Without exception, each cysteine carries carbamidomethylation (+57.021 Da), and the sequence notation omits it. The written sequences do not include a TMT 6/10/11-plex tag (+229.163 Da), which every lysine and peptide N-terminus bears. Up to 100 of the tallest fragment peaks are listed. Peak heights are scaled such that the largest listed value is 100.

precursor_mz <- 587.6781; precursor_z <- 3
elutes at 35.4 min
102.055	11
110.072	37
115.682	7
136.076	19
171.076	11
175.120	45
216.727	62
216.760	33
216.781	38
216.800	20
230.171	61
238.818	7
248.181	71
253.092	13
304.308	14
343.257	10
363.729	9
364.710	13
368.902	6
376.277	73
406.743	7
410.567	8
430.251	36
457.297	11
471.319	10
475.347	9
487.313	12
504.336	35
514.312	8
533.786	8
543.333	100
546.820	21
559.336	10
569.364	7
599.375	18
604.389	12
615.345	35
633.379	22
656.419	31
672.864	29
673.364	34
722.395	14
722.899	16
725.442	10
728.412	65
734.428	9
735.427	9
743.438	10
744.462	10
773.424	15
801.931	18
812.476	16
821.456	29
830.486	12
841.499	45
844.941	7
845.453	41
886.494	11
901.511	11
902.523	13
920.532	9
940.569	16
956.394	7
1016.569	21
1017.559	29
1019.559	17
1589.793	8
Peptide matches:
1. LQQELVSTEQK: 99%
Formula: C71[13C]8H135N17[15N]2O25
Monoisotopic mass: 1760.0086 Da
Precursor mass error: +2.2 ppm
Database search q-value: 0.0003
From protein: A-kinase anchoring protein 9 (Akap9, A0A0G2K548)
Precursor neutral mass: 1760.012 Da
Residues whose order the peaks leave open: none
Labelled peaks: y1 +K at 376.277; y2 +Q at 504.336; y3 +E at 633.379; y4 +T at 734.428; y5 +S at 821.456; y6 +V at 920.532; b1 +L at 343.257; b2 +Q at 471.319; b3 +Q at 599.375; b4 +E at 728.412; b5 +L at 841.499; b6 +V at 940.569; y2-NH3 at 487.313; y6-H2O at 902.523; immonium E at 102.055; intact tag at 230.171

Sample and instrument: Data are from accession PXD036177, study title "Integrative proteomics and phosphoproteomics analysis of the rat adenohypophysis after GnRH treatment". This one is from Rattus norvegicus. Sample conditions: material: adenohypophysis; multiplexed conditions: negative control and GnRH (gonadorelin) treated. The sample was digested using trypsin. Instrument: Q Exactive HF (fragmentation by HCD).